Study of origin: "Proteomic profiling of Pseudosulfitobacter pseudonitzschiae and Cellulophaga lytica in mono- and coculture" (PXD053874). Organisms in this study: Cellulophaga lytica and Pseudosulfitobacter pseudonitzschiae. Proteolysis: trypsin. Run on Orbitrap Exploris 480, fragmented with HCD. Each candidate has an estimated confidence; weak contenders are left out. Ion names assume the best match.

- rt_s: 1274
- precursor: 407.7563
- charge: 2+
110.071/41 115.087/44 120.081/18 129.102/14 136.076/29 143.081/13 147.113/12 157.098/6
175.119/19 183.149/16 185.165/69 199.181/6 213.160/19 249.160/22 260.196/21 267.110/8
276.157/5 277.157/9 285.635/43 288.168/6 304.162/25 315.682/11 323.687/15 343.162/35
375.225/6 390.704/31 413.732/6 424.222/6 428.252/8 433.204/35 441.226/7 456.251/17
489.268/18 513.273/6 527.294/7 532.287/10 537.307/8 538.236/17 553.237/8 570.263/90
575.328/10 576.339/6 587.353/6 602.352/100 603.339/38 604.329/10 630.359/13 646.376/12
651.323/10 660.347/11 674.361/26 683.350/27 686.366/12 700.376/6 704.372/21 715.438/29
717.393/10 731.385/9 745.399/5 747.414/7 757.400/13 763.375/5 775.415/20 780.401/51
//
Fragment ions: 602.352 is y5 | 185.165 is a2 | 343.162 is int. LND | 715.438 is y6 | 260.196 is y2 | 213.160 is b2 | 489.268 is y4 | 129.102 is y1-H2O | 147.113 is y1 | 537.307 is b5-H2O | 375.225 is y3
Peptide call: VILNDIK, 98%
Elemental formula: C37H67N9O11
Cleavages seen: 6 of 6
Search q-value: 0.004
Protein: Two component transcriptional regulator, LytTR family (Celly_0312, F0RHN8)
Residues: 142-148
Looks chimeric with: AAIRDFATPLHEER, charge 4, m/z 407.22; its peaks: 143.081 is b2 | 175.119 is y1 | 304.162 is y2 | 433.204 is y3 | 527.294 is b5 | 570.263 is y4 | 674.361 is b6 | 683.350 is y5 | 745.399 is b7 | 780.401 is y6